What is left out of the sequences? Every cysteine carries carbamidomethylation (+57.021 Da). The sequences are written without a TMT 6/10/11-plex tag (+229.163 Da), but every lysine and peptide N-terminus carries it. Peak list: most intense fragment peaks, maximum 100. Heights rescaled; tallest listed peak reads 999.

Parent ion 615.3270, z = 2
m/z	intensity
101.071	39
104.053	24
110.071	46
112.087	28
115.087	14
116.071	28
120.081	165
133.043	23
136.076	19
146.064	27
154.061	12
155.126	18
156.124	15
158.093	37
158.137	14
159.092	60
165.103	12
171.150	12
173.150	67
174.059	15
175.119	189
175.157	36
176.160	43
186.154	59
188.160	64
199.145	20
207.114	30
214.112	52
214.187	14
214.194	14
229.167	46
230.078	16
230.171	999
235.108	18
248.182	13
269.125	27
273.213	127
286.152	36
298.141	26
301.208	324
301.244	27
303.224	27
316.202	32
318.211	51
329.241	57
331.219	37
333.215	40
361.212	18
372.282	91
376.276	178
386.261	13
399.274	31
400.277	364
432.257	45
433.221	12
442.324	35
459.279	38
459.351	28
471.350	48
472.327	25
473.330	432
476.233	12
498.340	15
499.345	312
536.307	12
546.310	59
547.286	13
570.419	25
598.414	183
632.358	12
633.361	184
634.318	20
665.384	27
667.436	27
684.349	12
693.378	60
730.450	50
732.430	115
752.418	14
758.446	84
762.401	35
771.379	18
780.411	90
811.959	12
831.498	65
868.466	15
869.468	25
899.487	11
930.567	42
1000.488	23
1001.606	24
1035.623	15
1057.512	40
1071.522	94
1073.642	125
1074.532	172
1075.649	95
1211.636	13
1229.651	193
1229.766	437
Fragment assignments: 101.071 imm Q | 112.087 imm R-NH3 | 120.081 imm F | 158.093 y1-NH3 | 175.119 y1 | 230.171 whole tag | 286.152 y2-NH3 | 303.224 a1 | 331.219 b1 | 433.221 y3-NH3 | 459.279 b2 | 546.310 b3 | 665.384 a4 | 684.349 y5 | 693.378 b4 | 752.418 a5 | 762.401 b5-H2O | 771.379 y6 | 780.411 b5 | 1229.651 precursor
Best hit: TQSFSFQR
Probability correct: 0.90
Modifications: only the fixed ones | Elemental formula: C52[13C]4H85N14[15N]O16 | Calculated monoisotopic mass: 1228.6403 Da | Mass error: -0.7 ppm | Intensity explained: 29% | Bond coverage: 6 of 7 | From protein: TRIO and F-actin-binding protein (TRIOBP, Q9H2D6) | Residues: 854-861 | Taxon: Homo sapiens | Observed mass: 1228.639 Da | Residues the ladder does not order: F6-Q7

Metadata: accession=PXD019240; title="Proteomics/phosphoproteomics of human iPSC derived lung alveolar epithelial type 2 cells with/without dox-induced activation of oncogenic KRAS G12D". Origin (species): Homo sapiens. Experimental condition: strain: iPSC line with NKX2-1 GFP and SFTPC tdTomato reporters; material: iPSC-derived alveolar epithelial type 2 cells; genotype: doxycycline-inducible KRAS G12D in AAVS1; extract: whole proteome; tmt mix: doxycycline vs vehicle. The peptides come from proteins digested with trypsin. The measurements were made on Q Exactive HF-X. Peaks come from MaxQuant's processed lists, in which most multiply charged fragments are given as 1+.